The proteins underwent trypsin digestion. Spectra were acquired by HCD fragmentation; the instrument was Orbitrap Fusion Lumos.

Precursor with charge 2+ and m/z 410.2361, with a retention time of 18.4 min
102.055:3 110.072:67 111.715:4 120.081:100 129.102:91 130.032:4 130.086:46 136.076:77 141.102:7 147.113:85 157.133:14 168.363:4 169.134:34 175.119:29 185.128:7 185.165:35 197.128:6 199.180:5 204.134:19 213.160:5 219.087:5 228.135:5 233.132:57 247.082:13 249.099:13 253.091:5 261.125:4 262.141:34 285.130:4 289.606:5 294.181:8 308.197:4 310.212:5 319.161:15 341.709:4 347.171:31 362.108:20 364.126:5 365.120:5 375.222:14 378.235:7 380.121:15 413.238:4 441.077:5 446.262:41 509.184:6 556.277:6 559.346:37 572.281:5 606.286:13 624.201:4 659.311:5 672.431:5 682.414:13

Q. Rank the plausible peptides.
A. M(ox)LIALDK, near certain

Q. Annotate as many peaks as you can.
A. 129.102: y(1)-H2O, 130.086: y(1)-NH3, 147.113: y(1), 197.128: b(2)-CH4SO, 233.132: a(2), 261.125: b(2), 262.141: y(2), 310.212: b(3)-CH4SO, 375.222: y(3), 378.235: parent-CH4SO++, 413.238: internal IALD, 446.262: y(4), 559.346: y(5), 672.431: y(6)

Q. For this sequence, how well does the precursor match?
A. Error +0.6 ppm vs. calculated m/z 410.2359.

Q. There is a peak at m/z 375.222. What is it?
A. Assignment for m/z 375.222: y(3), i.e. the last 3 residues (LDK), charge 1+.

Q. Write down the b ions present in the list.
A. b2.